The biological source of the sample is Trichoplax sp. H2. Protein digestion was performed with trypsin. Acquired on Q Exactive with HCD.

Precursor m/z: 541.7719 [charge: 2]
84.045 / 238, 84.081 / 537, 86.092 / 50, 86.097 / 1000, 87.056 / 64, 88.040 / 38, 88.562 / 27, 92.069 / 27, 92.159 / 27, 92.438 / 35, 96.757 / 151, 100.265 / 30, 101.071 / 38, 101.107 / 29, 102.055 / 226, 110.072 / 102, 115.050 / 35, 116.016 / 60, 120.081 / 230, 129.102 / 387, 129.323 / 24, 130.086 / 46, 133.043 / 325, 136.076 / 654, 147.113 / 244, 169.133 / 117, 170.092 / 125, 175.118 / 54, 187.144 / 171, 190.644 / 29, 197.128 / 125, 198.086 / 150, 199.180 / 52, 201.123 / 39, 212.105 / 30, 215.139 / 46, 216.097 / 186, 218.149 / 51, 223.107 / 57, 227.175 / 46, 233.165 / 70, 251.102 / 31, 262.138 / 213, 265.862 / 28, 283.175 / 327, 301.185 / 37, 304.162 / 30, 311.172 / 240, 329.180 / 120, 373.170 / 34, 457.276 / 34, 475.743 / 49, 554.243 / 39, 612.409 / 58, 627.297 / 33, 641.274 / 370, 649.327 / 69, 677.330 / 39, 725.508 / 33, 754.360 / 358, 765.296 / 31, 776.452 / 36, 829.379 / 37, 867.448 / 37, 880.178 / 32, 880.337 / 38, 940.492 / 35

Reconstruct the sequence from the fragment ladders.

The precursor is at m/z 541.7719, its charge is 2+, and its neutral mass is 1081.529 Da.

y ladder (C-terminus first), start = water + proton (19.018):
y1 147.113: +128.095 = K
y2 262.138: +115.025 = D
y4 554.243: +292.105 = perhaps E + Y (order unknown)
y5 641.274: +87.031 = S
y6 754.360: +113.086 = L/I
y7 867.448: +113.088 = L/I
MH+ - last y ion: 215.09 = perhaps N + T, or Q + S (order unknown)

b series from the N-terminal end, starting value H+ (1.007):
b 115.050: +114.043 = perhaps N, or G + G
b 216.097: +101.047 = T
b 329.180: +113.083 = L/I

From these steps alone: {114.043}TLLS{292.105}DK. Mass does not tell L from I, so L stands for either.

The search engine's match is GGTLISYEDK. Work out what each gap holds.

114.043 Da is GG, whose residues add up to 114.043.
292.105 Da is YE, whose residues add up to 292.106.
Its calculated mass is 1081.529 Da, and the precursor gives 1081.529.

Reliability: very strong
Peaks accounted for: y1 = 147.113 | y2 = 262.138 | y4 = 554.243 | y5 = 641.274 | y6 = 754.360 | y7 = 867.448 | b2 = 115.050 | b3 = 216.097 | b4 = 329.180 | y1-H2O = 129.102 | y1-NH3 = 130.086 | y3-H2O = 373.170 | y8-H2O++ = 475.743 | b3-H2O = 198.086 | b4-H2O = 311.172 | a2 = 87.056 | a4 = 301.185 | TL-CO internal = 187.144 | TL-H2O internal = 197.128 | LI-CO internal = 199.180 | IS internal = 201.123 | TL internal = 215.139 | SY-CO internal = 223.107 | LI internal = 227.175 | SY internal = 251.102 | immonium E-H2O = 84.045 | immonium K-NH3 = 84.081 | immonium L/I = 86.097 | immonium D = 88.040 | immonium K = 101.107 | immonium E = 102.055 | immonium Y = 136.076